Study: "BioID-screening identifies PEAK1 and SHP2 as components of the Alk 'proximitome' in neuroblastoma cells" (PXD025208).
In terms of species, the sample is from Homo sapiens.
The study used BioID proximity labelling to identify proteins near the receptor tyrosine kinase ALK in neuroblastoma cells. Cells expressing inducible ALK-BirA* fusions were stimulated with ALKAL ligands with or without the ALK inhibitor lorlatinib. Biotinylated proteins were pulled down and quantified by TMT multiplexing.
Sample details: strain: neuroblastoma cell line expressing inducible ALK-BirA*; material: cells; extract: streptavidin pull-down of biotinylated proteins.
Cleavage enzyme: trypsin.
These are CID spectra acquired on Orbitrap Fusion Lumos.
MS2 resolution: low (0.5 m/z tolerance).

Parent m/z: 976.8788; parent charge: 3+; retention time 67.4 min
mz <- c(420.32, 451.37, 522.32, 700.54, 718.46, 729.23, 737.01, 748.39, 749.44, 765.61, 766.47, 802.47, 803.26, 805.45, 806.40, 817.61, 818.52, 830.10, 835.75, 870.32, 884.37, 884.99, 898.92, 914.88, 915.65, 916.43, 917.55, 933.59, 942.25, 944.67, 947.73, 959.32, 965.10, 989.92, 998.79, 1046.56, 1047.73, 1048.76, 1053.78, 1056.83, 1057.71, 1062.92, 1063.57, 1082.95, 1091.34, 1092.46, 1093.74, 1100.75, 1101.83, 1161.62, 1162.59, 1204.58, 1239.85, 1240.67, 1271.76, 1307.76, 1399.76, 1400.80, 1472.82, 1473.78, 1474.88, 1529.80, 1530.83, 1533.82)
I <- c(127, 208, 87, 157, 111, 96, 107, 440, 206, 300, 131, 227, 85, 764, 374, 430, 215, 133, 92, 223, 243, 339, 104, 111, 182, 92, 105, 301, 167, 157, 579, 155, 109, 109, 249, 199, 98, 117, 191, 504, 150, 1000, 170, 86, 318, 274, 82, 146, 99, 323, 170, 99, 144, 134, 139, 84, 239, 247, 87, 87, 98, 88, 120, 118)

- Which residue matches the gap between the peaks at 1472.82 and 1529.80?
  The separation is 56.98, consistent with glycine (G) at residue mass 57.02.

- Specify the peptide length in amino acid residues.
  Number of residues: 23.

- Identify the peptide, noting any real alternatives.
  IK(tmtpro)GDVPSVGLEGPDVDLQGPEAK(tmtpro)
Certainty: near certain

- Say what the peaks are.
  451.37 (y1), 522.32 (y2), 748.39 (y4), 805.45 (y5), 933.59 (y6), 1046.56 (y7), 1161.62 (y8), 1472.82 (y11), 737.01 (y11^2), 1529.80 (y12), 765.61 (y12^2), 830.10 (y13^2), 914.88 (y15^2), 1056.83 (y18^2), 718.46 (b4), 817.61 (b5), 1100.75 (b8), 1399.76 (b11), 700.54 (b11^2), 729.23 (b12^2), 884.99 (b15^2), 942.25 (b16^2), 998.79 (b17^2), 1062.92 (b18^2), 1091.34 (b19^2), 1204.58 (b21^2), 1239.85 (b22^2), 1053.78 (b18-18^2), 749.44 (y4 iso1), 806.40 (y5 iso1), 818.52 (b5 iso1), 1047.73 (y7 iso1), 1101.83 (b8 iso1), 1162.59 (y8 iso1), 1400.80 (b11 iso1), 1473.78 (y11 iso1)

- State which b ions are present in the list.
  b4, b5, b8, b11, b12, b15, b16, b17, b18, b19, b21 and b22.

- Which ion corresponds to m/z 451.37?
  Peak at m/z 451.37, assigned y1: the last residue (K), charge 1+.

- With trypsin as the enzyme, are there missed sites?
  No cut occurred after K2, so the count is 1.